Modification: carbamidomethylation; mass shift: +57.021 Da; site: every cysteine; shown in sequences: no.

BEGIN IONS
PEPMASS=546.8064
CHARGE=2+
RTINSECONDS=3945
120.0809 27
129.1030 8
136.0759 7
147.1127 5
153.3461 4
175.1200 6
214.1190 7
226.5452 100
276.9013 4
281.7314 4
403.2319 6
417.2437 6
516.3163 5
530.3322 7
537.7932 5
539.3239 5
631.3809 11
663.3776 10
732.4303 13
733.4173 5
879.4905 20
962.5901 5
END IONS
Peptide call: GGVFTTLIER
Estimated probability: 99%
Explained intensity: 36%
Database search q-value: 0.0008
Precursor neutral mass: 1091.598 Da
Order not shown by the fragments: G1-V3, I8-E9
Fragment matches: 120.0809 [imm F]; 175.1200 [y1]; 214.1190 [b3]; 417.2437 [y3]; 530.3322 [y4]; 631.3809 [y5]; 732.4303 [y6]; 879.4905 [y7]

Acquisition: Sample conditions: material: tomb wall material. The digestion used trypsin. MS2 spectra: HCD, acquired on Orbitrap Exploris 480.